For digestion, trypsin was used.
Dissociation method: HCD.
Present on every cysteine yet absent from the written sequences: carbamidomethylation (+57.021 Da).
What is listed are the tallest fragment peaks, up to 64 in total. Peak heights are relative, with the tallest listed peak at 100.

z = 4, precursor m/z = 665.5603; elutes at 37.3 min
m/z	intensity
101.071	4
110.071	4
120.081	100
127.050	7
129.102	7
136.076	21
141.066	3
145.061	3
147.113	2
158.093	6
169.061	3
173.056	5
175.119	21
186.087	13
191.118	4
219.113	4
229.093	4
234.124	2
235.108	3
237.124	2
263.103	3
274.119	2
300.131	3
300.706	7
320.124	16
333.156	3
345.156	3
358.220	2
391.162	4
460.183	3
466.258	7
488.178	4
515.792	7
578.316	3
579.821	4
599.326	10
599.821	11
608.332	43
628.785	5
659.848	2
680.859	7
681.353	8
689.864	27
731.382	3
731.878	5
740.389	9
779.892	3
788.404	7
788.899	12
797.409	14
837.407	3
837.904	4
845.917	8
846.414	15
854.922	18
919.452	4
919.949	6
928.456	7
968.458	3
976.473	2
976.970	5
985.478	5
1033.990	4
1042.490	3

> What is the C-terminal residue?
R, that is, arginine.

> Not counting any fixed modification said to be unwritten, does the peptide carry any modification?
No.

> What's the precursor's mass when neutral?
2658.212 Da, calculated as (m/z − 1.00728) × 4.

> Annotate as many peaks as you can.
imm. F = 120.081, y10^2+ = 608.332, y11^2+ = 689.864, y1 = 175.119, imm. Y = 136.076, y14^2+ = 854.922, b3 = 320.124, y14-NH3^2+ = 846.414, y13^2+ = 797.409, int. AN = 186.087, y13-NH3^2+ = 788.899, y10-NH3^2+ = 599.821, y10-H2O^2+ = 599.326, y12^2+ = 740.389, y11-NH3^2+ = 681.353, y14-H2O^2+ = 845.917, y4^2+ = 300.706, y11-H2O^2+ = 680.859, y15^2+ = 928.456, y8^2+ = 515.792, y7^2+ = 466.258, y13-H2O^2+ = 788.404, y15-NH3^2+ = 919.949, y1-NH3 = 158.093, b2 = 173.056, y16^2+ = 985.478, y16-NH3^2+ = 976.970, y12-NH3^2+ = 731.878, int. FA = 219.113, b5-NH3 = 488.178, y9^2+ = 579.821, int. FA-CO = 191.118, imm. Q = 101.071, int. NN = 229.093, y15-H2O^2+ = 919.452, b4 = 391.162, y17-NH3^2+ = 1033.990, y12-H2O^2+ = 731.382, a2 = 145.061, int. DF = 263.103, int. DF-CO = 235.108, int. NAN = 300.131, int. FAN = 333.156, y17^2+ = 1042.490, y5^2+ = 358.220, y16-H2O^2+ = 976.473

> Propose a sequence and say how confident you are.
GDFANANNFDNTYGQVSEDLRRR
Estimated confidence: very strong, 99%

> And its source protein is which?
Fibrinogen alpha chain (Fga, E9PV24), residues 116 to 138.

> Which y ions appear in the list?
y1, y4, y5, y7, y8, y9, y10, y11, y12, y13, y14, y15, y16 and y17.